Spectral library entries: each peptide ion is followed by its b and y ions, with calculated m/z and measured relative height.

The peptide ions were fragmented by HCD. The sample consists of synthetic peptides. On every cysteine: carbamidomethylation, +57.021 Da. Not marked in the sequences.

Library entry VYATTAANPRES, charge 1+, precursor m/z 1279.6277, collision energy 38
- 263.139; 69.0 b2
- 334.176; 39.0 b3
- 391.194; 8.0 y3
- 435.224; 13.0 b4
- 488.246; 100.0 y4
- 536.271; 6.0 b5
- 602.289; 14.0 y5
- 607.309; 12.0 b6
- 673.326; 11.0 y6
- 678.346; 7.0 b7
- 744.363; 17.0 y7
- 845.411; 6.0 y8
- 946.459; 6.0 y9
- 1045.542; 16.0 b10
- 1174.585; 10.0 b11

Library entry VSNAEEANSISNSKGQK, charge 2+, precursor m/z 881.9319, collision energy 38
- 147.113; 15.0 y1
- 187.108; 14.0 b2
- 275.171; 5.0 y2
- 301.151; 38.0 b3
- 332.193; 50.0 y3
- 372.188; 34.0 b4
- 460.288; 29.0 y4
- 501.230; 7.0 b5
- 547.320; 34.0 y5
- 630.273; 6.0 b6
- 661.363; 28.0 y6
- 696.342; 6.0 y13++
- 701.310; 3.0 b7
- 731.860; 2.0 y14++
- 748.395; 100.0 y7
- 832.398; 2.0 y16++
- 861.479; 27.0 y8
- 948.511; 44.0 y9
- 1062.554; 50.0 y10
- 1133.591; 49.0 y11
- 1262.634; 36.0 y12
- 1391.676; 18.0 y13
- 1462.713; 5.0 y14

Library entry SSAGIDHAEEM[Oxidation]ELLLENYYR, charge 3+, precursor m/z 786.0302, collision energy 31
- 175.071; 8.0 b2
- 175.119; 15.0 y1
- 246.108; 2.0 b3
- 303.130; 4.0 b4
- 338.182; 10.0 y2
- 416.214; 3.0 b5
- 429.211; 2.0 y6++
- 499.215; 5.0 b10++
- 501.246; 9.0 y3
- 572.732; 21.0 b11++
- 615.289; 39.0 y4
- 637.254; 40.0 b12++
- 668.300; 4.0 b7
- 693.796; 9.0 b13++
- 739.337; 7.0 b8
- 744.331; 71.0 y5
- 750.338; 3.0 b14++
- 857.415; 100.0 y6
- 868.380; 17.0 b9
- 970.499; 71.0 y7
- 997.422; 18.0 b10
- 1055.991; 3.0 y17++
- 1083.583; 16.0 y8
- 1091.510; 3.0 y18++
- 1144.458; 10.0 b11
- 1212.626; 9.0 y9
- 1273.500; 33.0 b12
- 1359.661; 2.0 y10
- 1386.584; 11.0 b13
- 1499.668; 4.0 b14

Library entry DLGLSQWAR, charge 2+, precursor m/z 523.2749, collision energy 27
- 175.119; 4.0 y1
- 229.118; 28.0 b2
- 246.156; 5.0 y2
- 286.140; 43.0 b3
- 324.167; 2.0 y5++
- 380.709; 2.0 y6++
- 399.224; 6.0 b4
- 409.219; 3.0 y7++
- 432.235; 11.0 y3
- 465.761; 2.0 y8++
- 486.256; 2.0 b5
- 560.294; 13.0 y4
- 647.326; 83.0 y5
- 760.410; 14.0 y6
- 800.394; 3.0 b7
- 817.432; 100.0 y7

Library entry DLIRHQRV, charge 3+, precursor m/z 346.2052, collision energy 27
- 118.086; 1.0 y1
- 229.118; 4.0 b2
- 270.156; 3.0 y4++
- 274.187; 2.0 y2
- 348.207; 21.0 y5++
- 402.246; 8.0 y3
- 404.749; 100.0 y6++
- 461.291; 11.0 y7++
- 498.303; 2.0 b4
- 539.305; 9.0 y4

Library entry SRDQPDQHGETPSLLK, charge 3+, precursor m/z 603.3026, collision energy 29
- 147.113; 60.0 y1
- 260.197; 20.0 y2
- 359.167; 10.0 b3
- 482.715; 20.0 b8++
- 487.226; 20.0 b4
- 491.272; 30.0 y9++
- 511.226; 20.0 b9++
- 555.301; 30.0 y10++
- 575.747; 20.0 b10++
- 626.271; 40.0 b11++
- 699.306; 100.0 b6
- 718.313; 40.0 b13++
- 774.856; 50.0 b14++
- 827.364; 50.0 b7
- 831.398; 20.0 b15++
- 844.477; 50.0 y8

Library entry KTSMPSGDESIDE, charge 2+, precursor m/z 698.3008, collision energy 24
- 148.060; 28.0 y1
- 263.087; 100.0 y2
- 376.171; 7.0 y3
- 448.222; 42.0 b4
- 463.203; 6.0 y4
- 510.719; 12.0 b10++
- 632.307; 6.0 b6
- 689.329; 34.0 b7
- 804.356; 7.0 b8
- 933.398; 15.0 b9
- 948.379; 37.0 y9
- 1020.430; 35.0 b10
- 1133.514; 68.0 b11
- 1248.541; 14.0 b12

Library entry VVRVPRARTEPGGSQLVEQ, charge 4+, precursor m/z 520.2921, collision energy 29
- 147.076; 14.0 y1
- 276.119; 5.0 y2
- 488.271; 6.0 y4
- 530.966; 78.0 b15+++
- 568.660; 100.0 b16+++
- 582.852; 2.0 b10++
- 601.683; 54.0 b17+++
- 644.697; 58.0 b18+++
- 795.945; 18.0 b15++
- 852.487; 17.0 b16++
- 902.021; 1.0 b17++

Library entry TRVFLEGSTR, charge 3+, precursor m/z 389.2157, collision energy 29
- 175.119; 27.0 y1
- 182.103; 1.0 y3++
- 258.156; 14.0 b2
- 276.167; 12.0 y2
- 357.224; 19.0 b3
- 363.199; 16.0 y3
- 420.220; 99.0 y4
- 504.293; 100.0 b4
- 549.263; 58.0 y5
- 617.377; 42.0 b5
- 662.347; 4.0 y6
- 746.420; 3.0 b6

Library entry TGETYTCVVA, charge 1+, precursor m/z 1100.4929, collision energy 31
- 288.119; 83.3 b3
- 288.192; 25.6 y3
- 389.167; 100.0 b4
- 552.230; 79.5 b5
- 653.278; 62.8 b6
- 813.308; 70.5 b7
- 912.377; 51.3 b8

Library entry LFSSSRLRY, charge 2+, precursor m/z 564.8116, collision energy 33
- 182.081; 28.6 y1
- 261.160; 57.1 b2
- 434.735; 28.6 y7++
- 474.275; 100.0 b8++
- 508.270; 42.8 y8++
- 678.357; 14.3 b6
- 781.432; 28.6 y6
- 868.464; 28.6 y7

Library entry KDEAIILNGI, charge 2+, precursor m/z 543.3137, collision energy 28
- 132.102; 17.0 y1
- 189.123; 35.0 y2
- 244.129; 12.0 b2
- 303.166; 23.0 y3
- 335.692; 2.0 b6++
- 373.172; 6.0 b3
- 392.234; 3.0 b7++
- 416.250; 8.0 y4
- 444.209; 10.0 b4
- 449.256; 1.0 b8++
- 477.766; 10.0 b9++
- 557.293; 68.0 b5
- 670.377; 100.0 b6
- 783.461; 47.0 b7
- 897.504; 15.0 b8
- 954.525; 14.0 b9

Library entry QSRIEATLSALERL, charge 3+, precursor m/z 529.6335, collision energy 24
- 132.102; 6.0 y1
- 265.668; 4.0 y4++
- 288.203; 4.0 y2
- 301.187; 4.0 y5++
- 307.666; 2.0 b5++
- 343.185; 5.0 b6++
- 344.703; 19.0 y6++
- 393.709; 27.0 b7++
- 401.245; 9.0 y7++
- 417.246; 27.0 y3
- 450.251; 18.0 b8++
- 451.769; 1.0 y8++
- 493.767; 20.0 b9++
- 530.330; 82.0 y4
- 585.828; 2.0 b11++
- 601.367; 49.0 y5
- 614.326; 4.0 b5
- 685.363; 12.0 b6
- 688.399; 100.0 y6
- 728.399; 3.0 b13++
- 729.917; 2.0 y13++
- 786.410; 39.0 b7
- 801.483; 13.0 y7
- 899.495; 17.0 b8
- 902.531; 2.0 y8
- 986.527; 2.0 b9
- 1057.564; 4.0 b10